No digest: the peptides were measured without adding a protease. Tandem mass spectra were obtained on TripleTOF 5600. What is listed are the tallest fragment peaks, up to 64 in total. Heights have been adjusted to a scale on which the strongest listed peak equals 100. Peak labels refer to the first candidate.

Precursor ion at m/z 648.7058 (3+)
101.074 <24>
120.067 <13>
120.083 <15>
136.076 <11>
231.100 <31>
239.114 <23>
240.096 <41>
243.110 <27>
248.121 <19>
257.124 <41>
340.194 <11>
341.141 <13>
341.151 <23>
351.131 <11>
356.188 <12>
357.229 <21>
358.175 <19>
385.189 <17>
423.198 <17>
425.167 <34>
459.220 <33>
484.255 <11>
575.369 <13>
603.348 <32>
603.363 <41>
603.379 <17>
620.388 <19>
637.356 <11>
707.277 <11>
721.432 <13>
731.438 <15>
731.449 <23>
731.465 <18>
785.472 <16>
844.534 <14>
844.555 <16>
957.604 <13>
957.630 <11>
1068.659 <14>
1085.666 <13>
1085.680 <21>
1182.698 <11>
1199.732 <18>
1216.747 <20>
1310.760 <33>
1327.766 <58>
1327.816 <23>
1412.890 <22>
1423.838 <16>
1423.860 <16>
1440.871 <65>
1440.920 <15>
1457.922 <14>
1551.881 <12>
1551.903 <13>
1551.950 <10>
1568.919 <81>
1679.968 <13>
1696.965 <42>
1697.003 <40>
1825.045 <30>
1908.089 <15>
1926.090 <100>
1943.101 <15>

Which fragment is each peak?
y1 at 120.07; F immonium at 120.08; y2-NH3 at 231.10; QN internal at 243.11; y2 at 248.12; QQ internal at 257.12; b3-NH3 at 340.19; b3 at 357.23; y3-H2O at 358.18; LQNQ internal at 484.26; a5 at 575.37; b5 at 603.36; b6 at 731.45; b7 at 844.53; b8 at 957.63; b9-NH3 at 1068.66; b9 at 1085.68; b10-NH3 at 1182.70; b10 at 1199.73; b11-NH3 at 1310.76; b11 at 1327.77; b12-NH3 at 1423.84; b12 at 1440.87; b13-NH3 at 1551.90; b13 at 1568.92; b14-NH3 at 1679.97; b14 at 1697.00; b15 at 1825.05

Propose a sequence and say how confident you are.
VTRVFKLLQNQIQQQT
Certainty: 99%

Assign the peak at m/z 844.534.
The signal at m/z 844.534 corresponds to b7, namely the first 7 residues (VTRVFKL), charge 1+.

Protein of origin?
Leucyl-cystinyl aminopeptidase (LNPEP, Q9UIQ6), residues 792 to 807.